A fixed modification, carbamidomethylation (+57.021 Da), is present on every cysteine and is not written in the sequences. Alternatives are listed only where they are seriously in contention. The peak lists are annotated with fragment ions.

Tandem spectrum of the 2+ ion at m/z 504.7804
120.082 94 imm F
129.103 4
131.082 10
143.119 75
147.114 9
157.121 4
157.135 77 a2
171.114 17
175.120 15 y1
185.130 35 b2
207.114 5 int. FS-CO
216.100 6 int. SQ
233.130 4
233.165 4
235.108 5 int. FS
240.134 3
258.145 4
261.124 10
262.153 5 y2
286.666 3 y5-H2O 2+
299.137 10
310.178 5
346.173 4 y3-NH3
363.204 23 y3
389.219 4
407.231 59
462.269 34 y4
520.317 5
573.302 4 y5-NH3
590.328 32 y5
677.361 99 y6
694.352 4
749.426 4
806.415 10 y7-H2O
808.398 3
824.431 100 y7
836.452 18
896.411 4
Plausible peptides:
1. ALFSQVTSR, confident, 99%
Mods: none; Molecular formula: C44H73N13O14; Calculated mass: 1007.5400 Da; Share of listed intensity explained: 68%; Bond coverage: 7 of 8; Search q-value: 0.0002; Order not shown by the fragments: A1-L2

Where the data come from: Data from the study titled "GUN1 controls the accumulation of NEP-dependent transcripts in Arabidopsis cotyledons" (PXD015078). The sample derives from Arabidopsis thaliana. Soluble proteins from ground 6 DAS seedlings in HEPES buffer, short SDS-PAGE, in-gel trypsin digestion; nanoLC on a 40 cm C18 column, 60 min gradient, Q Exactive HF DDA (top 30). Sample details: strain: Col-0; genotype: wild type; material: seedlings (cotyledons); treatment: lincomycin; time: 6 days after sowing; extract: soluble protein fraction. Protein digestion was performed with trypsin.